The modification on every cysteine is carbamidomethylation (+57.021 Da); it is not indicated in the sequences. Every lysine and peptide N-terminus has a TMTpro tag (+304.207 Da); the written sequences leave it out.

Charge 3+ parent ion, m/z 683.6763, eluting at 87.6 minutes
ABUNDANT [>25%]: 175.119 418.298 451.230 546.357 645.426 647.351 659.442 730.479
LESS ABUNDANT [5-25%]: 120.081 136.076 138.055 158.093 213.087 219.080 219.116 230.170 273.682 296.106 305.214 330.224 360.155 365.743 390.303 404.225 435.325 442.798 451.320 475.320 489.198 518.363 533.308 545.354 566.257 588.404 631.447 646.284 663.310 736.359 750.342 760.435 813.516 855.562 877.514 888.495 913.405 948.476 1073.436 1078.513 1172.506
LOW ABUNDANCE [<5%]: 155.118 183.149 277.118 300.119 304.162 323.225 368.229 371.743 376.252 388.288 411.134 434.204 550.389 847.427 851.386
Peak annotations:
546.357  b2
659.442  b3
730.479  b4
418.298  b1
451.230  y3
175.119  y1
913.405  y7
663.310  y5
750.342  y6
1073.436  y8
136.076  immonium Y
305.214  cleaved tag
120.081  immonium F
213.087  internal PD
877.514  b5
390.303  a1
1172.506  y9
646.284  y5-NH3
631.447  a3
813.516  b5-CH4SO
360.155  internal PDF
566.257  y4
518.363  a2
158.093  y1-NH3
489.198  internal PDFE
219.080  internal AM[Oxidation]
300.119  internal SPD
434.204  y3-NH3
411.134  internal CYS
304.162  y2
277.118  internal FE
Assignment: LQLAM[Oxidation]VCYSPDFER
Confidence in the match: 99%
Other possibilities: nothing close
Formula: C84[13C]7H142N20[15N]2O27S2 | Calculated mass: 2048.0032 Da | Share of listed intensity explained: 68% | Bond coverage: 13 of 13 | Measured neutral mass: 2048.007 Da | Order not shown by the fragments: none

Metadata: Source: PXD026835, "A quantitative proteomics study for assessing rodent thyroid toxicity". Sample from Rattus norvegicus. Enzymatic digestion was performed using trypsin. Setup: Q Exactive HF, HCD.